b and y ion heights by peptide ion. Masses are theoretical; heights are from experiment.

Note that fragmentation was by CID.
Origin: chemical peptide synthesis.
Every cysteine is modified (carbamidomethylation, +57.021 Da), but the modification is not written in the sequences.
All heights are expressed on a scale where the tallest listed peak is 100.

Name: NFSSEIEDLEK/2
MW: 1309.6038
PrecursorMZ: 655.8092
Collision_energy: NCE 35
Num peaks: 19
262.119 27 b2
276.155 1 y2
349.151 7 b3
389.239 2 y3
436.183 1 b4
504.266 12 y4
525.253 1 y9++
565.225 6 b5
598.788 7 y10++
633.309 23 y5
678.309 5 b6
746.393 22 y6
807.352 6 b7
875.436 11 y7
922.379 2 b8
962.468 33 y8
1035.463 3 b9
1049.500 100 y9
1164.505 6 b10

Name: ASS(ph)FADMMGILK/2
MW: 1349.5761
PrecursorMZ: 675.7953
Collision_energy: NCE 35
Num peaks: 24
260.197 26 y2
326.075 4 b3
346.695 21 y6++
373.281 11 y3
404.209 2 y7++
430.302 61 y4
439.727 4 y8++
473.143 20 b4
513.262 22 y9++
544.180 27 b5
561.343 57 y5
596.761 23 y10++
640.277 40 y11++
659.207 71 b6
692.383 36 y6
790.248 8 b7
807.410 100 y7
878.447 66 y8
921.288 2 b8
1025.516 27 y9
1091.394 19 b10
1192.514 8 y10
1204.478 26 b11
1279.546 1 y11

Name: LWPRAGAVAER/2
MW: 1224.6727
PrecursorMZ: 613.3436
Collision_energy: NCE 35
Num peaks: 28
175.119 14 y1
273.156 4 y5++
300.171 25 b2
301.666 2 y6++
304.162 1 y2
312.684 2 b5++
337.185 1 y7++
341.195 1 b6++
375.199 6 y3
376.714 2 b7++
415.236 2 y8++
426.248 1 b8++
461.767 1 b9++
463.762 100 y9++
474.267 8 y4
526.288 4 b10++
545.304 4 y5
553.325 14 b4
556.802 15 y10++
602.326 18 y6
624.362 5 b5
673.363 51 y7
681.383 4 b6
752.420 19 b7
851.489 15 b8
922.526 18 b9
926.517 9 y9
1051.568 93 b10

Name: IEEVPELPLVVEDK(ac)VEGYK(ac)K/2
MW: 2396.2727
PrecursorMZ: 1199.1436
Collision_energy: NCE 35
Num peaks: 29
372.177 2 b3
471.245 4 b4
537.303 6 y4
666.346 5 y5
697.340 2 b6
765.414 3 y6
794.435 5 y13++
810.424 13 b7
850.977 3 y14++
935.520 5 y7
964.025 100 y16++
1013.559 11 y17++
1020.561 3 b9
1050.547 5 y8
1078.080 2 y18++
1119.630 8 b10
1179.589 12 y9
1218.698 1 b11
1278.658 25 y10
1347.741 1 b12
1377.726 6 y11
1462.768 1 b13
1490.810 1 y12
1587.863 60 y13
1632.873 1 b14
1700.947 5 y14
1731.942 2 b15
1860.984 1 b16
1927.042 19 y16

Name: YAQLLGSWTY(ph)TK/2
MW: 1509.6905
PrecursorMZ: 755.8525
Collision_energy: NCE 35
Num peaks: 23
235.108 2 b2
248.160 3 y2
363.166 12 b3
433.178 1 y6++
461.689 4 y7++
476.250 12 b4
491.190 13 y3
518.231 2 y8++
589.334 35 b5
592.238 10 y4
638.802 9 y10++
646.356 8 b6
674.321 2 y11++
733.388 6 b7
778.317 11 y5
865.349 20 y6
919.467 3 b8
922.371 100 y7
1020.515 6 b9
1035.455 33 y8
1148.539 15 y9
1263.545 6 b10
1364.592 2 b11

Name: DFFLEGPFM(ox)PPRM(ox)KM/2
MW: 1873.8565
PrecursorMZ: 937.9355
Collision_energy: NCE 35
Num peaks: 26
410.171 18 b3
523.255 11 b4
581.290 4 y4
583.780 7 y9++
612.290 18 y10++
652.298 14 b5
676.812 7 y11++
678.343 11 y5
709.319 14 b6
725.845 4 b12++
733.354 18 y12++
775.395 100 y6
799.363 18 b13++
806.372 18 b7
806.888 36 y13++
863.410 64 b14++
880.422 79 y14++
922.431 14 y7
953.440 11 b8
1069.499 7 y8
1100.476 25 b9
1166.552 21 y9
1223.573 61 y10
1352.616 18 y11
1465.700 4 y12
1597.718 7 b13

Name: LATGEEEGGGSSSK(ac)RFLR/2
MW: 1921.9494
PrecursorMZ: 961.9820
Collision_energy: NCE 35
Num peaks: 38
286.176 3 b3
288.203 2 y2
343.198 2 b4
435.271 15 y3
472.240 5 b5
540.301 11 y9++
568.812 4 y10++
591.373 4 y4
597.323 100 y11++
601.283 11 b6
661.844 63 y12++
666.799 9 b14++
726.365 83 y13++
730.325 11 b7
744.850 11 b15++
761.478 4 y5
787.347 12 b8
790.887 10 y14++
818.384 2 b16++
819.398 17 y15++
844.368 7 b9
848.510 5 y6
869.921 22 y16++
874.926 7 b17++
901.390 6 b10
905.440 28 y17++
935.542 10 y7
988.422 7 b11
1022.574 2 y8
1079.596 4 y9
1136.617 6 y10
1162.486 2 b13
1193.639 18 y11
1322.681 4 y12
1332.591 2 b14
1488.693 19 b15
1635.761 9 b16
1748.845 49 b17

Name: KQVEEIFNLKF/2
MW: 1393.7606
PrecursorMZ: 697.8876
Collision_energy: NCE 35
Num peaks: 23
257.161 2 b2
294.181 17 y2
356.229 7 b3
407.265 5 y3
437.737 1 b7++
485.272 7 b4
494.759 3 b8++
521.308 9 y4
551.301 9 b9++
614.314 13 b5
615.348 10 b10++
633.840 4 y10++
668.377 22 y5
727.398 29 b6
781.461 12 y6
874.467 22 b7
910.503 11 y7
988.510 28 b8
1039.546 14 y8
1101.594 100 b9
1138.614 29 y9
1229.689 3 b10
1266.673 27 y10

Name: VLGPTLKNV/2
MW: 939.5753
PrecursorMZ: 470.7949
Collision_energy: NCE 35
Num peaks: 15
213.160 28 b2
232.129 4 y2
270.181 8 b3
336.208 4 y6++
360.224 5 y3
364.719 24 y7++
412.255 6 b8++
421.261 11 y8++
574.356 2 y5
581.366 7 b6
671.409 14 y6
709.461 9 b7
728.430 100 y7
823.504 8 b8
841.514 5 y8

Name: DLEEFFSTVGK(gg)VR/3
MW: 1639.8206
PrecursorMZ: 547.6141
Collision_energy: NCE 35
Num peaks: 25
175.119 1 y1
229.118 17 b2
258.666 2 y3++
274.187 3 y2
287.177 3 y4++
336.711 5 y5++
358.161 5 b3
387.235 3 y6++
430.751 10 y7++
487.203 4 b4
504.285 9 y8++
516.325 4 y3
573.347 21 y4
577.819 23 y9++
634.272 5 b5
642.341 30 y10++
672.415 4 y5
684.328 2 b11++
706.862 100 y11++
763.404 2 y12++
773.463 1 y6
781.340 3 b6
860.495 2 y7
868.372 1 b7
969.420 1 b8

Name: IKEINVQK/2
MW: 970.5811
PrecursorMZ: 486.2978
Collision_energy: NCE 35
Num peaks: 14
147.113 3 y1
242.186 18 b2
242.660 2 b4++
275.171 3 y2
371.229 11 b3
374.240 5 y3
413.245 1 b7++
429.756 47 y7++
598.356 2 b5
601.367 19 y5
697.424 4 b6
730.409 100 y6
825.483 8 b7
858.504 3 y7

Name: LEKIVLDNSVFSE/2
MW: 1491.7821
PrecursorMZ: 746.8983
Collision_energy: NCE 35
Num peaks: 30
235.092 13 y2
243.134 7 b2
348.736 3 b6++
371.229 6 b3
382.161 16 y3
463.271 2 b8++
481.229 2 y4
484.313 16 b4
506.787 2 b9++
556.322 3 b10++
568.261 10 y5
583.381 42 b5
625.835 21 y11++
629.856 11 b11++
673.372 32 b12++
682.304 21 y6
690.356 100 y12++
696.465 54 b6
797.331 18 y7
811.492 21 b7
910.415 44 y8
925.535 27 b8
1009.484 12 y9
1012.567 5 b9
1111.636 38 b10
1122.568 6 y10
1250.663 9 y11
1258.704 35 b11
1345.736 2 b12
1379.705 2 y12

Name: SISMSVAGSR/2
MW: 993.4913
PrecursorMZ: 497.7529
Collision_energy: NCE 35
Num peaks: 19
175.119 4 y1
201.123 13 b2
245.143 1 y5++
262.151 3 y2
288.155 4 b3
319.172 17 y3
390.210 16 y4
397.695 8 y8++
419.196 2 b4
454.237 6 y9++
489.278 100 y5
506.228 1 b5
576.310 11 y6
605.296 5 b6
676.333 6 b7
707.350 5 y7
733.355 3 b8
794.383 48 y8
820.387 2 b9

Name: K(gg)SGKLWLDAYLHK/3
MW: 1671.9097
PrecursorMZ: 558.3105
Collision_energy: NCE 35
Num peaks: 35
199.132 4 y3++
258.150 33 b4++
280.663 3 y4++
284.172 15 y2
314.692 6 b5++
316.182 23 y5++
330.177 15 b2
373.695 15 y6++
387.199 13 b3
397.256 14 y3
407.732 43 b6++
430.237 42 y7++
464.274 77 b7++
515.294 53 b4
521.788 69 b8++
523.277 22 y8++
560.319 2 y4
579.819 13 y9++
628.378 33 b5
631.356 49 y5
638.838 21 b10++
643.866 10 y10++
672.377 55 y11++
695.380 17 b11++
715.893 45 y12++
746.383 100 y6
763.909 65 b12++
814.457 30 b6
859.467 41 y7
927.541 9 b7
1042.568 4 b8
1045.547 4 y8
1158.631 2 y9
1276.668 2 b10
1389.753 4 b11